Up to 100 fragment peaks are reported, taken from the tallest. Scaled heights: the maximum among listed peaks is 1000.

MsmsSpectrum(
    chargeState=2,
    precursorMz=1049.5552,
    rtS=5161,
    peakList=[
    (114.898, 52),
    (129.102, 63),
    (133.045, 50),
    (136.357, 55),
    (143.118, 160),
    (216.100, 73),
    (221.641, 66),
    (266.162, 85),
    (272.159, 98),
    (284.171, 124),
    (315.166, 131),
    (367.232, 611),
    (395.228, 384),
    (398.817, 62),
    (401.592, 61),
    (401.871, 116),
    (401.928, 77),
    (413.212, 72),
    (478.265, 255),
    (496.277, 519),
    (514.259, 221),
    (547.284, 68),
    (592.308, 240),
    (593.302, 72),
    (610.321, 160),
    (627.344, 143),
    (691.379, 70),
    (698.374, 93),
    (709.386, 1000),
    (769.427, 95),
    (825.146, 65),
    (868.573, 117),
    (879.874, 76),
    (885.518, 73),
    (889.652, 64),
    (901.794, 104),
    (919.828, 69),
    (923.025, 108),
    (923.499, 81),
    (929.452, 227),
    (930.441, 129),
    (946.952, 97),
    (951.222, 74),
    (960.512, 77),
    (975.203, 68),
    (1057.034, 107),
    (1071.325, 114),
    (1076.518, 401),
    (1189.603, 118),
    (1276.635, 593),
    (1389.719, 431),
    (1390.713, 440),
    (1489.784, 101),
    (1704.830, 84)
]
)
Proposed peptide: [Gln->pyro-Glu]-QLGITNVLSLFC[Carbamidomethyl]AALTEHK
How sure: 99%
Precursor mass error: +1.4 ppm
Intensity explained: 75%
Observed mass: 2097.096 Da
Residues whose order the peaks leave open: Q1-I4, H18-K19
Marked peaks: 129.102 -> y1-H2O; 133.045 -> C(cam) immonium; 216.100 -> int TN; 266.162 -> y2-H2O; 272.159 -> int GIT; 284.171 -> y2; 315.166 -> int TNV; 367.232 -> a4; 395.228 -> b4; 413.212 -> y3; 478.265 -> b5-H2O; 496.277 -> b5; 514.259 -> y4; 592.308 -> b6-H2O; 593.302 -> b6-H2O isotope; 610.321 -> b6; 627.344 -> y5; 691.379 -> b7-H2O; 709.386 -> b7; 769.427 -> y7; 929.452 -> y8; 930.441 -> y8 isotope; 1076.518 -> y9; 1189.603 -> y10; 1276.635 -> y11; 1389.719 -> y12; 1390.713 -> y12 isotope

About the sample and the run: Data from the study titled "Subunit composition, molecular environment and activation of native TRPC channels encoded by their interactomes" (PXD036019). Species in the dataset: Mus musculus and Rattus norvegicus. Experimental condition: material: brain plasma membrane-enriched fraction; genotype: TRPC1 knockout; treatment: affinity purification with anti-TRPC1 antibodies (1A+1B); extract: solubilised in ComplexioLyte CL-91. The peptides come from proteins digested with trypsin.